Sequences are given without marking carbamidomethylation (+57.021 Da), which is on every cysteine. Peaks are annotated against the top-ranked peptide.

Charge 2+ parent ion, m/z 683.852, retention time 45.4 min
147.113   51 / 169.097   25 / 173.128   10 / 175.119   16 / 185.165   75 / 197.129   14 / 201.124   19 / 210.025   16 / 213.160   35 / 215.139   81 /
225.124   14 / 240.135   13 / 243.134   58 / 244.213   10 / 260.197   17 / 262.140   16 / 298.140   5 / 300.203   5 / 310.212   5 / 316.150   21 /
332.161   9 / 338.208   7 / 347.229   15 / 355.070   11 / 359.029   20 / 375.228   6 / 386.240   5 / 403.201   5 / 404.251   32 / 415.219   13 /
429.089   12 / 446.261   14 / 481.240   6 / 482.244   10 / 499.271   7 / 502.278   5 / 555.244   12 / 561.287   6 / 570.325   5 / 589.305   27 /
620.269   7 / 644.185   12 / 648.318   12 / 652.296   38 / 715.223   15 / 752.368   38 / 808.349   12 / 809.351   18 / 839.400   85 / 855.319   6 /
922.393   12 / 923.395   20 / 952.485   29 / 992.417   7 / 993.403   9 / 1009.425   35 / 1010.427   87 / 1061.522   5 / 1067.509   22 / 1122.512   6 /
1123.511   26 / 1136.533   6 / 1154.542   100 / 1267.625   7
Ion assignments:
175.119,y1
502.278,y4
589.305,y5
752.368,y6
839.400,y7
952.485,y8
1067.509,y9
1154.542,y10
1267.625,y11
213.160,b2
415.219,b4
1136.533,y10-H2O
185.165,a2
298.140,int(LSD-H2O)
316.150,int(LSD)
Likeliest peptide: VLSDLSYSQQAR
ID confidence: confident
PTMs: none
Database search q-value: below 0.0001
Protein: Uncharacterized protein (EHI_022970, C4LUL0)
Position in protein: 122-133
Taxon: Entamoeba histolytica
Precursor neutral mass: 1365.689 Da
Order not fixed by the main ion series: Q9-A11
Further peaks fit a co-eluting peptide: ELISNCSDALDK (2+, m/z 682.82): y1 147.113, b2 243.134, y2 262.140, y4 446.261, y5 561.287, y6 648.318, y7 808.349, y8 922.393, y9 1009.425, y10 1122.512

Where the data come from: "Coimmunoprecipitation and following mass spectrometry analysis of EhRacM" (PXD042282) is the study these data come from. The sample is from Entamoeba histolytica HM-1:IMSS. Sample details: strain: HM-1:IMSS; material: trophozoites; genotype: HA-EhRacM overexpression; treatment: DSP crosslinking; medium: BIS medium; extract: anti-HA co-immunoprecipitation eluate. The digestion used trypsin. Acquisition instrument: Orbitrap Fusion Lumos.